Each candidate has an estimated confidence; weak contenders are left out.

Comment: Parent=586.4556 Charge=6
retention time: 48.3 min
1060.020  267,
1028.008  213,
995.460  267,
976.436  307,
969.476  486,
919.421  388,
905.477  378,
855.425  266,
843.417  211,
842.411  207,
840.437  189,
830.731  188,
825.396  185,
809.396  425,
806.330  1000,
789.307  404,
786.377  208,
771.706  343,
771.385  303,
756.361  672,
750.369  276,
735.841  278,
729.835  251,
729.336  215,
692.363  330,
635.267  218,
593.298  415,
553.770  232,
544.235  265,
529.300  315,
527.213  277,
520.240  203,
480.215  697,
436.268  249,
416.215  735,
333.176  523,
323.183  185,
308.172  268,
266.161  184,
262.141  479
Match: GIDFKEDGNILGHKLEYNYNSHNVYIM[Oxidation]ADK (90%)
Modified residues: oxidation on M27; Formula: C156H233N41O50S; Calculated mass: 3512.6671 Da; Matched intensity: 54%; Bond coverage: 11 of 29; Protein's organism: Aequorea victoria; Precursor neutral mass: 3512.690 Da
Fragment assignments: y2 (262.141), internal LGH (308.172), internal GHK (323.183), y3 (333.176), y4-CH4SO (416.215), internal LGHK (436.268), y4 (480.215), internal DFKE (520.240), y5-CH4SO (529.300), y9(2+) (553.770), y5 (593.298), y6-CH4SO (692.363), y12(2+) (735.841), y6 (756.361), y7 (855.425), y8-CH4SO (905.477), y8 (969.476), b9 (976.436), y16(2+) (995.460)

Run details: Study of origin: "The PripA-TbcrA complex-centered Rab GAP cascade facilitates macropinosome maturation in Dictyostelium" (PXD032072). Sample species: Dictyostelium discoideum. Proteins were digested with trypsin. For these measurements the instrument was Q Exactive and fragmentation was done by HCD.